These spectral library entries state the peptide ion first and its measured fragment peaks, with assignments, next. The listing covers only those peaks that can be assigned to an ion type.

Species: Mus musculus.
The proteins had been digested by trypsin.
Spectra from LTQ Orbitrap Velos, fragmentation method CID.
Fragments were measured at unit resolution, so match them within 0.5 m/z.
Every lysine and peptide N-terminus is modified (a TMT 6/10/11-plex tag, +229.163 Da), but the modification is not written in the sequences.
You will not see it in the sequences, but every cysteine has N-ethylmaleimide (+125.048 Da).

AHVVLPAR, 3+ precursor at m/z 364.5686
175.2 0.03 y1
246.1 0.03 y2
269.2 0.58 b3²⁺
318.7 1.00 b4²⁺
327.6 0.11 y6²⁺
343.1 0.79 y3
358.6 0.13 parent-H2O³⁺
375.2 0.13 b5²⁺
424.0 0.09 b6²⁺
438.3 0.88 b2
439.3 0.07 b2 M+1
456.4 0.94 y4
457.4 0.10 y4 M+1
537.3 0.28 b3
538.2 0.03 b3 M+1
555.3 0.59 y5
556.2 0.10 y5 M+1
636.4 0.10 b4
654.4 0.04 y6
Assignment confidence: 0.99

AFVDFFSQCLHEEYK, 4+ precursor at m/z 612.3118
376.3 0.22 y1
377.4 0.06 y1 M+1
467.8 0.16 y5²⁺
497.7 0.29 y9³⁺
513.4 0.13 b7-H2O²⁺
522.2 0.11 b7²⁺ or y2-NH3
524.3 0.15 y6²⁺
539.3 0.19 y2
546.7 0.38 y10³⁺
586.6 0.10 b8²⁺
638.3 0.22 y7²⁺
662.4 0.26 b4
663.5 0.10 b4 M+1
700.3 0.12 b9²⁺
702.4 0.31 y8²⁺
745.9 1.00 y9²⁺
809.4 0.45 b5
810.5 0.25 b5 M+1
819.5 0.37 y10²⁺
954.5 0.26 b13²⁺
956.4 0.09 b6
Assignment confidence: 0.99